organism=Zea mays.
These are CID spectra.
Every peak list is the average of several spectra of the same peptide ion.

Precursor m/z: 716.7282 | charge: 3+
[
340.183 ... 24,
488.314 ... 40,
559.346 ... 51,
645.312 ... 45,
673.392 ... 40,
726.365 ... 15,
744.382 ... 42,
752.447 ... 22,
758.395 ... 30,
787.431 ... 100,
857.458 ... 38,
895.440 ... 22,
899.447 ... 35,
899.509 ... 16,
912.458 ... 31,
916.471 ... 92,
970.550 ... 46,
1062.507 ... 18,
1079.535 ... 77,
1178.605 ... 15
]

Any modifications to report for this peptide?
No, nothing to report.

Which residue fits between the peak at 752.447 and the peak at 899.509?
Observed difference: 147.062. Matching residue: phenylalanine (F). Residue mass: 147.068.

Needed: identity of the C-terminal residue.
The residue is arginine (R).

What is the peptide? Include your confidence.
VILPLESFAVYENNASLLR
Match probability: 0.99
Not ruled out: none

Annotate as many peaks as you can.
y7 at 787.43 | y8 at 916.47 | y9 at 1079.54 | y5 at 559.35 | b9 at 970.55 | internal PLESFA at 645.31 | y6 at 673.39 | y4 at 488.31 | y8-NH3 at 899.45 | internal PLE at 340.18 | b7 at 752.45 | y9-NH3 at 1062.51 | b8 at 899.51 | y10 at 1178.61